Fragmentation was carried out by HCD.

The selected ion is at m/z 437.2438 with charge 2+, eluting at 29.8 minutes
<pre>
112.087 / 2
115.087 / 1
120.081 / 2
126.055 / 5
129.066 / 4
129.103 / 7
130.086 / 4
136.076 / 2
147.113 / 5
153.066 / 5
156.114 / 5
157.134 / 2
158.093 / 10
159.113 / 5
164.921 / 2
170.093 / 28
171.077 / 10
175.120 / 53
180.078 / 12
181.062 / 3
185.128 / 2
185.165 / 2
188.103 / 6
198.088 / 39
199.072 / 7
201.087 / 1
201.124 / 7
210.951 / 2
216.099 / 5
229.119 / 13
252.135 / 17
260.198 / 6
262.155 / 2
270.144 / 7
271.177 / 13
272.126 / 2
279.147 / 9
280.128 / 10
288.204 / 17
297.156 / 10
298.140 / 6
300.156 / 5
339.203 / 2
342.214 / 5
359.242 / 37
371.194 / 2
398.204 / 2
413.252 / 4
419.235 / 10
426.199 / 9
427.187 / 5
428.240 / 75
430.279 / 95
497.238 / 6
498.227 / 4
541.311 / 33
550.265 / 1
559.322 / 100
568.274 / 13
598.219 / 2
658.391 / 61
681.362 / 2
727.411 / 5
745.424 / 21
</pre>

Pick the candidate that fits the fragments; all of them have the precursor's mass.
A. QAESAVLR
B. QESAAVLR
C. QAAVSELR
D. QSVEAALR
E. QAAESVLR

D, that is, QSVEAALR. The matched b and y ions number 3 for A, 3 for B, 3 for C, 8 for D and 3 for E.

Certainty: near certain, 99%
Annotated peaks:
175.120 → y1
288.204 → y2
359.242 → y3
430.279 → y4
559.322 → y5
658.391 → y6
745.424 → y7
216.099 → b2
158.093 → y1-NH3
271.177 → y2-NH3
342.214 → y3-NH3
413.252 → y4-NH3
541.311 → y5-H2O
727.411 → y7-H2O
198.088 → b2-H2O
199.072 → b2-NH3
297.156 → b3-H2O
298.140 → b3-NH3
426.199 → b4-H2O
427.187 → b4-NH3
497.238 → b5-H2O
568.274 → b6-H2O
681.362 → b7-H2O
188.103 → a2
428.240 → precursor-H2O++
157.134 → internal-AL-CO
185.128 → internal-AL
201.087 → internal-EA
201.124 → internal-VE-CO
229.119 → internal-VE
272.126 → internal-EAA
300.156 → internal-VEA
371.194 → internal-VEAA
112.087 → immonium R-NH3